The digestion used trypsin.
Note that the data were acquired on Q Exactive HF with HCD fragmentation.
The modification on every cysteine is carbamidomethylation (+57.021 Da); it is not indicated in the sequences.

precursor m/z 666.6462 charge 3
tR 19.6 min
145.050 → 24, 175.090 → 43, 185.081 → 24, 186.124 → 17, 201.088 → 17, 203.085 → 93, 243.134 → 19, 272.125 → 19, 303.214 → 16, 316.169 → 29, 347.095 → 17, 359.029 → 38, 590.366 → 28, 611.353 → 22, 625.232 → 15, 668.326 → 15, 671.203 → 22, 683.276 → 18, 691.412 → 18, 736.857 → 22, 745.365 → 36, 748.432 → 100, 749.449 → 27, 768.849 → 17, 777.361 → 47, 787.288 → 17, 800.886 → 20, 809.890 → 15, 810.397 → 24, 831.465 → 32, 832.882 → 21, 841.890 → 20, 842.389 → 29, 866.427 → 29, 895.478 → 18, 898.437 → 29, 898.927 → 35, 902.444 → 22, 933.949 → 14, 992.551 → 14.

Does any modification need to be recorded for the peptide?
Reportable modification: yes; oxidation on M11.

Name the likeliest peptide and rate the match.
MALEGKDDNEM[+15.9949]GTTSVRK (prob. 0.99)

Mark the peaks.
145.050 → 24 none, 175.090 → 43 a_2, 185.081 → 24 none, 186.124 → 17 int GK, 201.088 → 17 none, 203.085 → 93 b_2, 243.134 → 19 int LE, 272.125 → 19 none, 303.214 → 16 y_2, 316.169 → 29 b_3, 347.095 → 17 none, 359.029 → 38 none, 590.366 → 28 y_5, 611.353 → 22 none, 625.232 → 15 none, 668.326 → 15 none, 671.203 → 22 none, 683.276 → 18 none, 691.412 → 18 y_6, 736.857 → 22 none, 745.365 → 36 b_7, 748.432 → 100 y_7, 749.449 → 27 none, 768.849 → 17 y_14-17^2, 777.361 → 47 y_14^2, 787.288 → 17 none, 800.886 → 20 none, 809.890 → 15 y_15-64^2, 810.397 → 24 y_15-64^2 M+1, 831.465 → 32 y_8-64, 832.882 → 21 y_15-18^2, 841.890 → 20 y_15^2, 842.389 → 29 y_15^2 M+1, 866.427 → 29 y_16-64^2, 895.478 → 18 y_8, 898.437 → 29 y_16^2, 898.927 → 35 none, 902.444 → 22 none, 933.949 → 14 y_17^2, 992.551 → 14 none.